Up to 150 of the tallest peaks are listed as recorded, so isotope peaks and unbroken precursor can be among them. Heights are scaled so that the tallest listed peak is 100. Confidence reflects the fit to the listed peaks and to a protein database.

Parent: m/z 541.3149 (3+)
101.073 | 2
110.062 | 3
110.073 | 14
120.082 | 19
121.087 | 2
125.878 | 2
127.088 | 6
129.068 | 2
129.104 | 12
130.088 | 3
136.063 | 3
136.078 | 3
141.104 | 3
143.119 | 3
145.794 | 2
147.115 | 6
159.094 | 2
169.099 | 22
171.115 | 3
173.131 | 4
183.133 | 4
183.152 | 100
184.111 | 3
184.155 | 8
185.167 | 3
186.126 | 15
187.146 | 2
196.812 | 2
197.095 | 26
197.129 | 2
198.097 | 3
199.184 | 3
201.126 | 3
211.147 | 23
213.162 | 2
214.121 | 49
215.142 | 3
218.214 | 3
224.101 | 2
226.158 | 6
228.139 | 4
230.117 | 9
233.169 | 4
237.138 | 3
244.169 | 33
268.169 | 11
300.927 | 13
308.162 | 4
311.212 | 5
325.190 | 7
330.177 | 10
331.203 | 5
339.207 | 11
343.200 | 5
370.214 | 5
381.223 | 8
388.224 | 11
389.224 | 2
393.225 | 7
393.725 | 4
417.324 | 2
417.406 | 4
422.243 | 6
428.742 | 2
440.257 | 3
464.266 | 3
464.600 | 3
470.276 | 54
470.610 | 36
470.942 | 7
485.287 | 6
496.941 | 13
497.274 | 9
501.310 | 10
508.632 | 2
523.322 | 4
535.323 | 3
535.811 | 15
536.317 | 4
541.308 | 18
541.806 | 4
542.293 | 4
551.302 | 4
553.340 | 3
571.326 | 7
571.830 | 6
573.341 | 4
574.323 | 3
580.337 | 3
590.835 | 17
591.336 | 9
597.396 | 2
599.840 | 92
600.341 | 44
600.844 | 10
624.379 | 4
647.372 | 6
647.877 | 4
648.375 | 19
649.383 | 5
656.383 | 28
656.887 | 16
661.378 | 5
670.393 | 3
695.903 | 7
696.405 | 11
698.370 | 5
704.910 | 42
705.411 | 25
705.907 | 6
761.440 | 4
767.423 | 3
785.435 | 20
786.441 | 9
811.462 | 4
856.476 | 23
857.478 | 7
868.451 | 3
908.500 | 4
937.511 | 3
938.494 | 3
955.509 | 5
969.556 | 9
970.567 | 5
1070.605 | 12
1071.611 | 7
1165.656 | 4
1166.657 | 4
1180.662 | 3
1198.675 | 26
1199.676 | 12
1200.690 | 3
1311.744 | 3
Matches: {"VNPIGATLAHFIGSPK": "very high"}
Modified residues: none | Precursor error: +14.8 ppm | Explained intensity: 80% | Backbone bonds with an ion: 14 of 15 | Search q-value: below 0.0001 | Precursor neutral mass: 1620.923 Da | Order not shown by the fragments: V1-N2
Fragment ions: 183.152 -> internal PI-CO, 599.840 -> y12++, 470.276 -> y14+++, 214.121 -> b2, 600.341 -> y12++ isotope, 704.910 -> y14++, 470.610 -> y14+++ isotope, 244.169 -> y2, 656.383 -> y13++, 1198.675 -> y12, 197.095 -> b2-NH3, 705.411 -> y14++ isotope, 856.476 -> y8, 211.147 -> internal PI, 785.435 -> y7, 120.082 -> imm(F), 648.375 -> y6, 590.835 -> y12-H2O++, 656.887 -> y13++ isotope, 535.811 -> y10++, 186.126 -> a2, 110.073 -> imm(H), 1070.605 -> y10, 1199.676 -> y12 isotope, 129.104 -> y1-H2O, 268.169 -> internal PIG, 388.224 -> y4, 339.207 -> internal PIGA, 696.405 -> y14-NH3++, 600.844 -> y12++ 2nd isotope, 501.310 -> y5, 786.441 -> y7 isotope, 969.556 -> y9, 230.117 -> internal GAT, 591.336 -> y12-H2O++ isotope, 184.155 -> internal PI-CO isotope, 1071.611 -> y10 isotope, 571.326 -> y11++, 857.478 -> y8 isotope, 393.225 -> y7++, 325.190 -> internal NPI, 470.942 -> y14+++ 2nd isotope, 695.903 -> y14-H2O++, 705.907 -> y14++ 2nd isotope, 226.158 -> y2-H2O, 647.372 -> y13-H2O++, 485.287 -> y9++, 147.115 -> y1, 571.830 -> y11++ isotope, 370.214 -> y4-H2O, 649.383 -> y6 isotope, 331.203 -> y3, 970.567 -> y9 isotope, 343.200 -> internal IGAT, 647.877 -> y13-H2O++ isotope, 393.725 -> y7++ isotope, 811.462 -> p++, 536.317 -> y10++ isotope, 130.088 -> y1-NH3, 171.115 -> internal IG, 553.340 -> internal PIGATL, 215.142 -> internal TL, 1180.662 -> y12-H2O, 767.423 -> y7-H2O, 198.097 -> b2-NH3 isotope, 143.119 -> internal IG-CO, 440.257 -> internal PIGAT, 1311.744 -> y13, 1200.690 -> y12 2nd isotope, 197.129 -> internal TL-H2O, 129.068 -> internal GA, 187.146 -> internal TL-CO, 101.073 -> internal GA-CO, 428.742 -> y8++, 389.224 -> y4 isotope, 121.087 -> imm(F) isotope

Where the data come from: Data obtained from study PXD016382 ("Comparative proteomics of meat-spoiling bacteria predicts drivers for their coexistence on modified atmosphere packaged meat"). The sample: material: bacterial cells; medium: meat simulation medium; time: exponential growth phase. The sample was digested using trypsin. MS2 spectra: HCD, acquired on Q Exactive HF-X.